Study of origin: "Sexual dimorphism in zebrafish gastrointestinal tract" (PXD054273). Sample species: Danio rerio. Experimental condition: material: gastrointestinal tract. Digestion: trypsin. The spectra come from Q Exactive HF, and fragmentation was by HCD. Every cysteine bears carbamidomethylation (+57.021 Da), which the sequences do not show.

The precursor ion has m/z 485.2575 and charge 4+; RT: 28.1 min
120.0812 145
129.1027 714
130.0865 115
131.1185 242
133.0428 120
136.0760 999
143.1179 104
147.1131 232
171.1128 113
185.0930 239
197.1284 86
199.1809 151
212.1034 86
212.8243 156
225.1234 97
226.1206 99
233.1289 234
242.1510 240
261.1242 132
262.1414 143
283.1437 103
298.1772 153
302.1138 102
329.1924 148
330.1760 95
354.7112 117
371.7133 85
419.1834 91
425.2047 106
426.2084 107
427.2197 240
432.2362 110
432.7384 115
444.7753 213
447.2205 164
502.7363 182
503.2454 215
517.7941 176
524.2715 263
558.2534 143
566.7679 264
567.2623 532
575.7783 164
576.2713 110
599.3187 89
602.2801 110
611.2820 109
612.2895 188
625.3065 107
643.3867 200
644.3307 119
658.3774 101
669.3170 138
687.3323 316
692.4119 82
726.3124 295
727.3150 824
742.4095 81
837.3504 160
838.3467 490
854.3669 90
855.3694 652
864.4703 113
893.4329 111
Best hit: DKLASEPYGITTAHHLGK [0.80] or another sequence or form [0.20]
Neutral mass: 1937.001 Da
Labelled peaks:
120.0812 145 ?
129.1027 714 y1-18
130.0865 115 y1-17
131.1185 242 ?
133.0428 120 ?
136.0760 999 immonium Y
143.1179 104 ?
147.1131 232 y1
171.1128 113 ?
185.0930 239 ?
197.1284 86 ?
199.1809 151 ?
212.1034 86 ?
212.8243 156 ?
225.1234 97 ?
226.1206 99 b2-18
233.1289 234 ?
242.1510 240 ?
261.1242 132 ?
262.1414 143 ?
283.1437 103 ?
298.1772 153 ?
302.1138 102 ?
329.1924 148 ?
330.1760 95 ?
354.7112 117 ?
371.7133 85 ?
419.1834 91 ?
425.2047 106 ?
426.2084 107 ?
427.2197 240 ?
432.2362 110 y12(3+)
432.7384 115 y8(2+)
444.7753 213 ?
447.2205 164 ?
502.7363 182 ?
503.2454 215 ?
517.7941 176 y10(2+)
524.2715 263 ?
558.2534 143 ?
566.7679 264 ?
567.2623 532 ?
575.7783 164 ?
576.2713 110 ?
599.3187 89 y11(2+)
602.2801 110 ?
611.2820 109 ?
612.2895 188 ?
625.3065 107 ?
643.3867 200 ?
644.3307 119 b6
658.3774 101 ?
669.3170 138 ?
687.3323 316 ?
692.4119 82 ?
726.3124 295 ?
727.3150 824 ?
742.4095 81 ?
837.3504 160 ?
838.3467 490 ?
854.3669 90 ?
855.3694 652 ?
864.4703 113 y8
893.4329 111 ?